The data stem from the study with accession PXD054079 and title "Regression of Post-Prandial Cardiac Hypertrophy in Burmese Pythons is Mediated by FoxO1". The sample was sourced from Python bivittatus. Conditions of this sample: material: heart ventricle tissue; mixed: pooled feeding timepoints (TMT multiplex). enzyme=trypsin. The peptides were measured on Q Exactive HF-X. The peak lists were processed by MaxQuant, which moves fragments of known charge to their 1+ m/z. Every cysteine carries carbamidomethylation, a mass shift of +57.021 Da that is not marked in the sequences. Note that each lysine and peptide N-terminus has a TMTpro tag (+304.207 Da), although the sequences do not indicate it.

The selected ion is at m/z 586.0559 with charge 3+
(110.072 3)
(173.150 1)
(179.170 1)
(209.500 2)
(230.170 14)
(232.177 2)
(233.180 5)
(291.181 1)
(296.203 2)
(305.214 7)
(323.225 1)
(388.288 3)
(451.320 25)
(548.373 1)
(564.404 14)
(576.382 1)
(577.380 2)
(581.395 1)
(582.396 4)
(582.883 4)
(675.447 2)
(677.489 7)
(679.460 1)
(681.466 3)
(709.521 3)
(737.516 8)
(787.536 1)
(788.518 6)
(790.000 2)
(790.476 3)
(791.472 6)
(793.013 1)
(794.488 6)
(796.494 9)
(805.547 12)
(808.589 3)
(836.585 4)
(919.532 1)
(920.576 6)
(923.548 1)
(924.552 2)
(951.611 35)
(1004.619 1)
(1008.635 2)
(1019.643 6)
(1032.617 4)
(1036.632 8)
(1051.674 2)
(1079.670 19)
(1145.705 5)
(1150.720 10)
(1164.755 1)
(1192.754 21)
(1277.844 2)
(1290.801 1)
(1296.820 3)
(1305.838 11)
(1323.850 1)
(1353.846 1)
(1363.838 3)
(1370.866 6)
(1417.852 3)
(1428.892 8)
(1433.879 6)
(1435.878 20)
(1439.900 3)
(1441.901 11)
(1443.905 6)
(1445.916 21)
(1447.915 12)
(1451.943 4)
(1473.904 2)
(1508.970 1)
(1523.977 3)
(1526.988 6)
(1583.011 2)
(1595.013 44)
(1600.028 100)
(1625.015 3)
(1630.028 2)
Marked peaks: 451.320 y1 +K; 564.404 y2 +I; 677.489 y3 +L; 805.547 y4 +Q; 920.576 y5 +D; 1019.643 y6 +V; 737.516 b1 +K; 836.585 b2 +V; 951.611 b3 +D; 1079.670 b4 +Q; 1192.754 b5 +L; 1305.838 b6 +I; 787.536 y4-H2O; 788.518 y4-NH3; 709.521 a1; 808.589 a2; 1051.674 a4; 1164.755 a5; 1277.844 a6; 305.214 intact tag
Putative IDs:
1. KVDQLIK (prob. 0.99)
Mods: only the fixed ones
Chemical formula: C62[13C]21H145N13[15N]6O20
Theoretical neutral mass: 1755.1440 Da
Intensity explained: 33%
Bonds covered: 6 of 6
Source protein: LOW QUALITY PROTEIN: coiled-coil domain-containing protein 141 (CCDC141, A0A9F2N2T5)
Species: Python bivittatus
Neutral mass: 1755.146 Da
Stretches of unproven order: none